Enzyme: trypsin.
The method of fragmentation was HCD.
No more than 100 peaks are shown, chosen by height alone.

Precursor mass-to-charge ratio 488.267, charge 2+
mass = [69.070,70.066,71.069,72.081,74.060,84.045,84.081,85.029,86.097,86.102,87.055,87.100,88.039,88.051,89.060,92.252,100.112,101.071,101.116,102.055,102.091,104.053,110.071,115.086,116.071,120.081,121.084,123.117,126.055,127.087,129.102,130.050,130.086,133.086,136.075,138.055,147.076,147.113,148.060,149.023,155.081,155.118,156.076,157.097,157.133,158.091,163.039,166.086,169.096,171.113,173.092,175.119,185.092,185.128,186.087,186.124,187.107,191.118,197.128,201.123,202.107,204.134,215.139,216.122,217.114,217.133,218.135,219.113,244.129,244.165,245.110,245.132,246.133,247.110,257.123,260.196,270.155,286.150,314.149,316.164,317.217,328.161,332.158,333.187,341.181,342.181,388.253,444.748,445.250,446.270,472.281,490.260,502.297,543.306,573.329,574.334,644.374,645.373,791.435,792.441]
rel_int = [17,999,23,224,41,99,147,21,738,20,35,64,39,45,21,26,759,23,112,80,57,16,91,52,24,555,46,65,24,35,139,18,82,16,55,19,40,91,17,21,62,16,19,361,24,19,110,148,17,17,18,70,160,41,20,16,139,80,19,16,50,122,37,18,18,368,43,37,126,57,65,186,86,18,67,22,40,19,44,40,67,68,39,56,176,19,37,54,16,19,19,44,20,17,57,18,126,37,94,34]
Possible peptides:
1. SPFAANALGK: very strong, 99%
Modified residues: none | Theoretical neutral mass: 974.5185 Da | Bond coverage: 9 of 9 | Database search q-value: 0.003 | Observed mass: 974.519 Da | Specificity: one end was not made by the enzyme
Labelled peaks:
m/z 70.066: immonium P
m/z 71.069: immonium P+i
m/z 84.081: immonium K-NH3
m/z 86.097: immonium L/I
m/z 87.055: immonium N
m/z 87.100: immonium L/I+i
m/z 120.081: immonium F
m/z 121.084: immonium F+i
m/z 129.102: y1-H2O
m/z 130.086: y1-NH3
m/z 147.113: y1
m/z 157.097: a2
m/z 157.133: internal-AL-CO
m/z 158.091: internal-AN-CO
m/z 171.113: internal-LG
m/z 185.092: b2
m/z 185.128: internal-AL
m/z 186.087: internal-AN
m/z 186.124: y2-H2O
m/z 187.107: y2-NH3
m/z 191.118: internal-FA-CO
m/z 204.134: y2
m/z 219.113: internal-FA
m/z 257.123: internal-AAN
m/z 314.149: b3-H2O
m/z 316.164: internal-PFA
m/z 317.217: y3
m/z 328.161: internal-AANA
m/z 332.158: b3
m/z 388.253: y4
m/z 444.748: y9^2
m/z 445.250: y9^2+i
m/z 502.297: y5
m/z 573.329: y6
m/z 574.334: y6+i
m/z 644.374: y7
m/z 645.373: y7+i
m/z 791.435: y8
m/z 792.441: y8+i